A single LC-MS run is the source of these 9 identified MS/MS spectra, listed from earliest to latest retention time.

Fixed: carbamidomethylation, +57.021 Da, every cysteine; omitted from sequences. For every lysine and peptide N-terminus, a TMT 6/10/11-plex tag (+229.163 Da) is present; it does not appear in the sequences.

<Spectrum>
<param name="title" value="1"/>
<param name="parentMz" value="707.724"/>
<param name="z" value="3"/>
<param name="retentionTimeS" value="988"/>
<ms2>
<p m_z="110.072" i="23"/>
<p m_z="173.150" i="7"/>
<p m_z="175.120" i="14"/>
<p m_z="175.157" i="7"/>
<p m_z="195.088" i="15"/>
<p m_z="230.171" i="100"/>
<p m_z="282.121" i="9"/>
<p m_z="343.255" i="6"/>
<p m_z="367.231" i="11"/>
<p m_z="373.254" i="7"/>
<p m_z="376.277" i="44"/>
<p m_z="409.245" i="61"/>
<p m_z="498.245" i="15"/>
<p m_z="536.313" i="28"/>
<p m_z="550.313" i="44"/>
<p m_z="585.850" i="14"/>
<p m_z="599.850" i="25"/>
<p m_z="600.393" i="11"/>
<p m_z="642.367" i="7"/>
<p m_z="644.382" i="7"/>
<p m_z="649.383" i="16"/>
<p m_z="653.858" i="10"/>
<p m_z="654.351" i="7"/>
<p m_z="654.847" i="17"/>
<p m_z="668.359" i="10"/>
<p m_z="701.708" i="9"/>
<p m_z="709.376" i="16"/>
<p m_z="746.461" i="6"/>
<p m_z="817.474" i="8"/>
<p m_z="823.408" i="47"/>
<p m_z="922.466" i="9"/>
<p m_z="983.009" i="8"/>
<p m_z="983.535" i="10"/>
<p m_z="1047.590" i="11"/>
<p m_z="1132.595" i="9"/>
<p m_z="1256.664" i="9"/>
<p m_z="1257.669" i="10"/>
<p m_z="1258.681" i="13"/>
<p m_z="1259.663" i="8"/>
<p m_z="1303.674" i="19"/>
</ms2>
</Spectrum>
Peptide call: DKDGPQVVPVEGHER isolated at M+1
Estimated probability: 0.90
Bond coverage: 6 of 14 | Stretches of unproven order: D1-D3, G4-Q6, P9-E11, G12-E14
Interpreted peaks:
- y1, 175.12
- y4, 498.25
- y7, 823.41
- y8, 922.47
- y12, 1303.67
- b3, 817.47
- b3++, 409.25
- b6++, 550.31
- b7++, 599.85
- b8++, 649.38
- y10-NH3, 1132.60
- p-NH3+++, 701.71
- GH internal, 195.09
- imm H, 110.07
- intact tag, 230.17

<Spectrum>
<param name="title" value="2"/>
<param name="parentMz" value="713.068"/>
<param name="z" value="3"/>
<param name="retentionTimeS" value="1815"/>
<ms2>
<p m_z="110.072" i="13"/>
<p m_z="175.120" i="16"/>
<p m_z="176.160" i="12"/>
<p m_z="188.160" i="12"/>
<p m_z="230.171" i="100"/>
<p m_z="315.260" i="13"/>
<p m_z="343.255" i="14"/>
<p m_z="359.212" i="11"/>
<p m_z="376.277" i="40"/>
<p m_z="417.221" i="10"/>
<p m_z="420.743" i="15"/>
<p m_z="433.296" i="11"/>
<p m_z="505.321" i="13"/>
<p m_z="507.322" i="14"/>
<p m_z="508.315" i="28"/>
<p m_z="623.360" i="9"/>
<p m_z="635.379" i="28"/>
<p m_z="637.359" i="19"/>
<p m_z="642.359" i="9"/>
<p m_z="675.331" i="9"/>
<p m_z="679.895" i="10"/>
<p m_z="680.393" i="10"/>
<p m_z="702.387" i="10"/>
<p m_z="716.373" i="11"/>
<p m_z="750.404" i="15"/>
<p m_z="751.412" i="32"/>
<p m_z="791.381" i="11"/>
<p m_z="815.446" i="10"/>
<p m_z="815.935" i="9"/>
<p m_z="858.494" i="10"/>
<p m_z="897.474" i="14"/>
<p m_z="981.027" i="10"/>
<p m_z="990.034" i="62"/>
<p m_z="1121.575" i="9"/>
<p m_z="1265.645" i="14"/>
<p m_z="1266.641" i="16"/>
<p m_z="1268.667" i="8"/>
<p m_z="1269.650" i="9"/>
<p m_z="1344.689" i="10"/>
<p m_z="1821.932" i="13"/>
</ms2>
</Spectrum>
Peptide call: IAEKDEEIDQMK isolated at M+1
Estimated probability: 0.99
Bond coverage: 7 of 11 | Stretches of unproven order: A2-D5
Interpreted peaks:
- y1, 376.28
- y2, 507.32
- y3, 635.38
- y4, 750.40
- y7, 1121.58
- y11++, 897.47
- b1, 343.26
- b5++, 508.32
- b7++, 637.36
- b9++, 751.41
- b10++, 815.45
- a1, 315.26
- intact tag, 230.17

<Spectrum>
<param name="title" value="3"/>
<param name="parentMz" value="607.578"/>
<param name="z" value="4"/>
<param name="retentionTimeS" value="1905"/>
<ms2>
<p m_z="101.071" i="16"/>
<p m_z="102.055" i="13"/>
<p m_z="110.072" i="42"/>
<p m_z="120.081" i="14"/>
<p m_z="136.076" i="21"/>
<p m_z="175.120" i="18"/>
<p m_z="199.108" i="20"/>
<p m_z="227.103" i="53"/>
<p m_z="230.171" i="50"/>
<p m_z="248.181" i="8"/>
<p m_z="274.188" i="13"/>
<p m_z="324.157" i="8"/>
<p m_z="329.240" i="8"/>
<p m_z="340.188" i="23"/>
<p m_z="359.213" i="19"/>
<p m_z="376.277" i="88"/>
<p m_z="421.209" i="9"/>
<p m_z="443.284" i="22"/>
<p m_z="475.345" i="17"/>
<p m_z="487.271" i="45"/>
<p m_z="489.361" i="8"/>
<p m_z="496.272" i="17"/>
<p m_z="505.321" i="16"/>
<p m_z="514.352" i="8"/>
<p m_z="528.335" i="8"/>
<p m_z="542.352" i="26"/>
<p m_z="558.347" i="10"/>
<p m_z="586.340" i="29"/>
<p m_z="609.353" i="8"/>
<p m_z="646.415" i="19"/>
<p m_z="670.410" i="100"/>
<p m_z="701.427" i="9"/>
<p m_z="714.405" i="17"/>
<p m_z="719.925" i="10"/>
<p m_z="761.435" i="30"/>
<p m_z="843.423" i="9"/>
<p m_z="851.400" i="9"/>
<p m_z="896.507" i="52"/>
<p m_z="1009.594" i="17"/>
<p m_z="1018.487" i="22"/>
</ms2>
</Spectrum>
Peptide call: EQVQSCGPPPELLN(deam)GNVK isolated at M+2
Estimated probability: 0.90
Bond coverage: 9 of 17 | Stretches of unproven order: S5-G7, P8-L13, G15-N16
Interpreted peaks:
- y1, 376.28
- y2, 475.35
- y4, 646.42
- y5, 761.44
- b1, 359.21
- b2, 487.27
- b3, 586.34
- b4, 714.41
- b7, 1018.49
- a3, 558.35
- PPE internal, 324.16
- PEL internal, 340.19
- PPPE internal, 421.21
- imm Q, 101.07
- imm E, 102.06
- intact tag, 230.17

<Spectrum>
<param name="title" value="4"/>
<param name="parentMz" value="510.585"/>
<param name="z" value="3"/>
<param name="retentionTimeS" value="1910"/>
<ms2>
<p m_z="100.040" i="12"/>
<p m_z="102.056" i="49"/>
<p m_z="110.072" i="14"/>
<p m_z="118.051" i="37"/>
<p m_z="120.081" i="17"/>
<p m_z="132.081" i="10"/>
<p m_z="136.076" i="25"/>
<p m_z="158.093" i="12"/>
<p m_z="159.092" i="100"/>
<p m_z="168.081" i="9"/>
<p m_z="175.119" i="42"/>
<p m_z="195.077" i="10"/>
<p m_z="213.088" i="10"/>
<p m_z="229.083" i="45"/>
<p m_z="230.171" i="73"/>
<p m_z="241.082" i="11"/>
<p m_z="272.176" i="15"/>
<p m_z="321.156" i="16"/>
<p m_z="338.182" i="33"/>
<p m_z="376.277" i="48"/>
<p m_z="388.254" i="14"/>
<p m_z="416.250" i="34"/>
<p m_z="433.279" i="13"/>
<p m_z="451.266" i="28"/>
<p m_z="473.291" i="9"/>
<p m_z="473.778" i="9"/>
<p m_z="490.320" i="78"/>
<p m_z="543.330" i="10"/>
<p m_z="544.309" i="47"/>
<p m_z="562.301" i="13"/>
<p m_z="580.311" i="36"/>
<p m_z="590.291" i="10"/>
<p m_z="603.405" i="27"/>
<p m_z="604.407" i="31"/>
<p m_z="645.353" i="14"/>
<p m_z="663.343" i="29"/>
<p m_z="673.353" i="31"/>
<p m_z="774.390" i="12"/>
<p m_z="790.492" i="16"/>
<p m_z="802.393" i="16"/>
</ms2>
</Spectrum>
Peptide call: WQEEM(ox)ELYR isolated at M+1
Estimated probability: 0.99
Bond coverage: 8 of 8 | Stretches of unproven order: none
Interpreted peaks:
- y1, 175.12
- y2, 338.18
- y3, 451.27
- y4, 580.31
- b1, 416.25
- b2, 544.31
- b3, 673.35
- b4, 802.39
- y1-NH3, 158.09
- y2-NH3, 321.16
- y4-H2O, 562.30
- y5-CH4SO, 663.34
- a1, 388.25
- a3, 645.35
- imm E, 102.06
- imm Y, 136.08
- imm W, 159.09
- intact tag, 230.17

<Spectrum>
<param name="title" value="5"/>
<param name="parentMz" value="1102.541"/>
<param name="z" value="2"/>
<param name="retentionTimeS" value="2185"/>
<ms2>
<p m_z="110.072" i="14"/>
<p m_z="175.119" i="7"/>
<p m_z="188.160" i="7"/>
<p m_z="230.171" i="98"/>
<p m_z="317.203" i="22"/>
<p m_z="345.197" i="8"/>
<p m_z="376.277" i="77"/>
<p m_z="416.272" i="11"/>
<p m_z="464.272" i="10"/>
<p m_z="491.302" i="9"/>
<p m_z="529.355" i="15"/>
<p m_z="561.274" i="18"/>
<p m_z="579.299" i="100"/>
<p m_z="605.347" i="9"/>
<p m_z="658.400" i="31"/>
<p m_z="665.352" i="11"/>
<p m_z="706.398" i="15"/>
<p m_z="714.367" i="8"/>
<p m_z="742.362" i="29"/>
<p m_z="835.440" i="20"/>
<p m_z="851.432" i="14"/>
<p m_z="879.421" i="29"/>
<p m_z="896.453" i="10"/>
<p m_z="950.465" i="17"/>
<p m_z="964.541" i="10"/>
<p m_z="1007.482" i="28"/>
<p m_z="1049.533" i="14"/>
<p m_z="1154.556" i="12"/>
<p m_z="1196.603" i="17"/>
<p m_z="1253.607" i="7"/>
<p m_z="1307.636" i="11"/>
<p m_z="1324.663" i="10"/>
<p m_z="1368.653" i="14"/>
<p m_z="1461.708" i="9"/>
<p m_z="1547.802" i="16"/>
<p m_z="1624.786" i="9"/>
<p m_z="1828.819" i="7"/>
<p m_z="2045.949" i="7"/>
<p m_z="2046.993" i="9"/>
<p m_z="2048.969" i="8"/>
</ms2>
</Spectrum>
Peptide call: SFDYHQFVDETNDK isolated at M+1
Estimated probability: 0.99
Bond coverage: 13 of 13 | Stretches of unproven order: none
Interpreted peaks:
- y1, 376.28
- y2, 491.30
- y3, 605.35
- y4, 706.40
- y5, 835.44
- y6, 950.47
- y7, 1049.53
- y8, 1196.60
- y9, 1324.66
- y10, 1461.71
- y11, 1624.79
- b1, 317.20
- b2, 464.27
- b3, 579.30
- b4, 742.36
- b5, 879.42
- b6, 1007.48
- b7, 1154.56
- b8, 1253.61
- b9, 1368.65
- y9-NH3, 1307.64
- a4, 714.37
- a5, 851.43
- imm H, 110.07
- intact tag, 230.17

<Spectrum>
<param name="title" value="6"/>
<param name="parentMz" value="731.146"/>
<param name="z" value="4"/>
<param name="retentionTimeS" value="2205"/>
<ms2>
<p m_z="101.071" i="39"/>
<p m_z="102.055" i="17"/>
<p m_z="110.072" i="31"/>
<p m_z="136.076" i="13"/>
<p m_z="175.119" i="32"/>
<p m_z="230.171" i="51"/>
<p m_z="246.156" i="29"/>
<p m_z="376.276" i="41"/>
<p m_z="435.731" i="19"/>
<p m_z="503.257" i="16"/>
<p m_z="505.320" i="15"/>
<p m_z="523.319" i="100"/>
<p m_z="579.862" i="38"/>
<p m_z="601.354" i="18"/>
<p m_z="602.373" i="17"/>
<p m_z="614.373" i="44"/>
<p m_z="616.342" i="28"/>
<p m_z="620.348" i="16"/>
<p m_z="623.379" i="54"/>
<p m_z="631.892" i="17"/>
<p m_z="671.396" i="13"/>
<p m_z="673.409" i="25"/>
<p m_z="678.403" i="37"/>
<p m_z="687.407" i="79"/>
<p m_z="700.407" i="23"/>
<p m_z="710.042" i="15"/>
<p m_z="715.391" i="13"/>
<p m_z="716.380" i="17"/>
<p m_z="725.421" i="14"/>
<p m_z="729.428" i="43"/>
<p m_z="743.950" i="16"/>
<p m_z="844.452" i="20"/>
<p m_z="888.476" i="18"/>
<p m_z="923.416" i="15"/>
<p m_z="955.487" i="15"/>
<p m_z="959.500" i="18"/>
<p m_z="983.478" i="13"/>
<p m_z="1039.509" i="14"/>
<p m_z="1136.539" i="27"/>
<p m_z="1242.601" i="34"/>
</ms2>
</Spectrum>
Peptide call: KLETDISQIQGEM(ox)EDIIQEAR isolated at M+1
Estimated probability: 0.98
Bond coverage: 11 of 20 | Stretches of unproven order: K1-D5, Q10-E14, Q18-E19
Interpreted peaks:
- y1, 175.12
- y2, 246.16
- y4, 503.26
- y5, 616.34
- y6, 729.43
- y7, 844.45
- b5++, 523.32
- b6++, 579.86
- b7++, 623.38
- b8++, 687.41
- b9++, 743.95
- y8-H2O, 955.49
- y11-CH4SO, 1242.60
- b7-H2O++, 614.37
- b8-H2O++, 678.40
- imm Q, 101.07
- imm E, 102.06
- intact tag, 230.17

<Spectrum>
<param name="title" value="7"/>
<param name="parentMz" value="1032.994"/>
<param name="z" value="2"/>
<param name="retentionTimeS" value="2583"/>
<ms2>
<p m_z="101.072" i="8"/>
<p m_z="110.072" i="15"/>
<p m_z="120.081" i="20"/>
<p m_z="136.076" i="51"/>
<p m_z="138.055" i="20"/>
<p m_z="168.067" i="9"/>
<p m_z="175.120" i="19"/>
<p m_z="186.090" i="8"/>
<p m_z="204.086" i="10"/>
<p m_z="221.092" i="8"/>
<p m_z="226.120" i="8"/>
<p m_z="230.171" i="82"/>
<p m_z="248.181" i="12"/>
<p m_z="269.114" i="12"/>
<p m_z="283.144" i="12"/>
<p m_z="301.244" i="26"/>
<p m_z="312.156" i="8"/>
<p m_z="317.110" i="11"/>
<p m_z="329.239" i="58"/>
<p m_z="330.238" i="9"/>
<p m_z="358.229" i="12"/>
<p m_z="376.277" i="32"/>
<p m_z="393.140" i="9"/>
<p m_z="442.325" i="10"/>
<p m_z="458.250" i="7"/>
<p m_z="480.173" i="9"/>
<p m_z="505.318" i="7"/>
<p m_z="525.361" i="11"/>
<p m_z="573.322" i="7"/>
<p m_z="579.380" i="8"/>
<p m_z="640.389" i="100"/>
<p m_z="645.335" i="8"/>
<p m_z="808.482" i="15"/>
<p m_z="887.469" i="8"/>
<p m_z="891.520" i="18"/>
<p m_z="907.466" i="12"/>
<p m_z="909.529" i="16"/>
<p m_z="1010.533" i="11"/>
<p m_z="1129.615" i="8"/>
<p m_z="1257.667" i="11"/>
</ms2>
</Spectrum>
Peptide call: VPVDPATYGQFYGGDSY
Estimated probability: 0.99
Bond coverage: 8 of 16 | Stretches of unproven order: P2-V3, P5-A6, Y8-G9, F11-D15, S16-Y17
Interpreted peaks:
- y2, 269.11
- b1, 329.24
- b3, 525.36
- b4, 640.39
- b6, 808.48
- b7, 909.53
- b9, 1129.62
- b10, 1257.67
- y5-H2O, 480.17
- b7-H2O, 891.52
- a1, 301.24
- GQ internal, 186.09
- YG internal, 221.09
- PVD internal, 312.16
- GGDS internal, 317.11
- YGGD internal, 393.14
- imm Q, 101.07
- imm F, 120.08
- imm Y, 136.08
- intact tag, 230.17

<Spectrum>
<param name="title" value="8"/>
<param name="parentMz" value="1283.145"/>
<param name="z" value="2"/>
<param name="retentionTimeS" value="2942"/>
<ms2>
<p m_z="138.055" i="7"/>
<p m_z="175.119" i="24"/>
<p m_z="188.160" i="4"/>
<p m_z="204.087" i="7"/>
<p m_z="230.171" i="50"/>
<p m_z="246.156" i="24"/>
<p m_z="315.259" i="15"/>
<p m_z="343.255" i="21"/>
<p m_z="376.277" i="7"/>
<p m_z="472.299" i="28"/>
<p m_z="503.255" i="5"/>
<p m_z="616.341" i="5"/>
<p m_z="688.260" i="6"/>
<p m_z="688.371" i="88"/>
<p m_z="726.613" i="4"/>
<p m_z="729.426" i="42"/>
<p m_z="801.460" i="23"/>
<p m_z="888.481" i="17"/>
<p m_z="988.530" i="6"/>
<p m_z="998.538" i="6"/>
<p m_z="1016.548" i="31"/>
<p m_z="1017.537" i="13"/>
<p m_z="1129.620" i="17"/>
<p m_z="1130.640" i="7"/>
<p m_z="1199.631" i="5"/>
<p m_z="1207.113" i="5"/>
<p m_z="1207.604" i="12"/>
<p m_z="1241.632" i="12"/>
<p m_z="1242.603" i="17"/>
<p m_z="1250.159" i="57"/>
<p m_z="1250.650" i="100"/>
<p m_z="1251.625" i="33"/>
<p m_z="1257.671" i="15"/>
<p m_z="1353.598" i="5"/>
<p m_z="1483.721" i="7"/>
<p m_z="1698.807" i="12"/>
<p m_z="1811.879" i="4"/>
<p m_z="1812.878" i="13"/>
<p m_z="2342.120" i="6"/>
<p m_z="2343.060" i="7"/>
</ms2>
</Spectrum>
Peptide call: LETDISQIQGEM(ox)EDIIQEAR isolated at M+2
Estimated probability: 0.98
Bond coverage: 13 of 19 | Stretches of unproven order: T3-D4, G10-D14, Q17-E18
Interpreted peaks:
- y1, 175.12
- y2, 246.16
- y4, 503.26
- y5, 616.34
- y6, 729.43
- b1, 343.26
- b2, 472.30
- b4, 688.37
- b5, 801.46
- b6, 888.48
- b7, 1016.55
- b8, 1129.62
- b9, 1257.67
- y11-CH4SO, 1242.60
- b7-H2O, 998.54
- a1, 315.26
- intact tag, 230.17

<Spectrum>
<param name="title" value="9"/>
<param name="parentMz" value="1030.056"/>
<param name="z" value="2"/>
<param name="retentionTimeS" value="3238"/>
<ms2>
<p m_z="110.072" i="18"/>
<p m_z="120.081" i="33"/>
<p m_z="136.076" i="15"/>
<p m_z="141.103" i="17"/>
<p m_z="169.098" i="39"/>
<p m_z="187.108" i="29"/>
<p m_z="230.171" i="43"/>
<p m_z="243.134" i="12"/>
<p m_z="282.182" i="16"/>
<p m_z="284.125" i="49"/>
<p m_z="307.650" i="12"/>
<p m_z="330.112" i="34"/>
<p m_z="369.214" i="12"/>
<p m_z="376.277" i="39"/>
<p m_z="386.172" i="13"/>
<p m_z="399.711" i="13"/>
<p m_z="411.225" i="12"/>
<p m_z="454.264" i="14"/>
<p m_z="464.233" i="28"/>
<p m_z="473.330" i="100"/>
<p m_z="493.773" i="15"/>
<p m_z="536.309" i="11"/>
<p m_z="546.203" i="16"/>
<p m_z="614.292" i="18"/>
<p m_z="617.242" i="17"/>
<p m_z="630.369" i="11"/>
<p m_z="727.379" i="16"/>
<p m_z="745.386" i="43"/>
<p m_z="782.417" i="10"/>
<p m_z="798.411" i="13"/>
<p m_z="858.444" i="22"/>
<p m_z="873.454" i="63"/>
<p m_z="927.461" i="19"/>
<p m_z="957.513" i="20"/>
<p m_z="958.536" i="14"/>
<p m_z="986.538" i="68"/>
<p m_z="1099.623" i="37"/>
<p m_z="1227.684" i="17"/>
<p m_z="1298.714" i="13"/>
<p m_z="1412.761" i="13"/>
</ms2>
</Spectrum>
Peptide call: GTLEDQIIQANPALEAF
Estimated probability: 0.99
Bond coverage: 7 of 16 | Stretches of unproven order: G1-E4, D5-Q6, P12-F17
Interpreted peaks:
- b4, 630.37
- b6, 873.45
- b7, 986.54
- b8, 1099.62
- b9, 1227.68
- b10, 1298.71
- b11, 1412.76
- b5-H2O, 727.38
- a3, 473.33
- PA-CO internal, 141.10
- PA internal, 169.10
- LE internal, 243.13
- PAL internal, 282.18
- PALE internal, 411.23
- imm F, 120.08
- intact tag, 230.17

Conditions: The sample was obtained from Homo sapiens. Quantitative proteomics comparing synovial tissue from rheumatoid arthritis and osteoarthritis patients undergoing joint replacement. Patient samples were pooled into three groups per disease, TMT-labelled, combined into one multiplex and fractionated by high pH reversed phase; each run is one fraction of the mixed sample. Sample details: run type: fraction series; material: synovial tissue; mixed groups: rheumatoid arthritis pools and osteoarthritis pools; extract: high pH reversed-phase peptide fraction. Digested with trypsin. Fragmentation: HCD; instrument: Q Exactive.